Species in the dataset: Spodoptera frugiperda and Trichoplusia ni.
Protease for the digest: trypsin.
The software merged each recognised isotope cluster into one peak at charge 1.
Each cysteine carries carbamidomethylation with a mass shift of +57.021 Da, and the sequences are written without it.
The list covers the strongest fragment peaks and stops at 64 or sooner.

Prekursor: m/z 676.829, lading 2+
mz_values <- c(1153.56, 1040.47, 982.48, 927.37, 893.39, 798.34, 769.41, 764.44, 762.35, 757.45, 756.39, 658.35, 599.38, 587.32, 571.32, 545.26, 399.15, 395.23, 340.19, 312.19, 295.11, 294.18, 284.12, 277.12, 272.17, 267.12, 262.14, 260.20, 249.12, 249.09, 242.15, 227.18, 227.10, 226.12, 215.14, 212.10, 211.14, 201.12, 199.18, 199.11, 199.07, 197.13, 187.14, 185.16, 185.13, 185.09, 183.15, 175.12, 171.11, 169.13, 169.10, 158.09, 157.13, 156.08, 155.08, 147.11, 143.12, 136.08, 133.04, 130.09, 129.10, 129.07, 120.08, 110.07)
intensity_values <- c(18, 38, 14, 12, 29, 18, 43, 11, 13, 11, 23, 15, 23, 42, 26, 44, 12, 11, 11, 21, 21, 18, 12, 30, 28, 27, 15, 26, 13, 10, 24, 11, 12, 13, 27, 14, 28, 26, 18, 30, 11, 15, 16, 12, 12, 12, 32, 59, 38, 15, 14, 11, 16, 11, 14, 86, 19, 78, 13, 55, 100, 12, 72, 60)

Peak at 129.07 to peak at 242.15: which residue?
Taking the difference yields 113.08, in agreement with leucine or isoleucine (L/I), residue mass 113.08.

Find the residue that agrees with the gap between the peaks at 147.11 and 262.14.
The residue mass of aspartate (D) is 115.03, which matches the gap of 115.03.

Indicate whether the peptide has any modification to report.
No, nothing to report.

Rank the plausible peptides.
AGLAFNYAPGEDK, probability 99%

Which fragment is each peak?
{"147.11": "y1", "262.14": "y2", "545.26": "y5", "1040.47": "y9", "129.07": "b2", "242.15": "b3", "129.10": "y1-H2O", "130.09": "y1-NH3", "226.12": "int(APG)", "284.12": "int(PGE)", "399.15": "int(PGED)", "120.08": "Imm-F", "136.08": "Imm-Y"}

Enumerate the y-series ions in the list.
y1, y2, y5 and y9.

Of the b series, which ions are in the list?
b2 and b3.

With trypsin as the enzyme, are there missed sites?
Missed sites: 0.

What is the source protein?
Protein 4.1 homolog isoform X1 (LOC118277426, A0A9R0DGM8, Spodoptera frugiperda), residues 604 to 616 (shared; other genes: 1).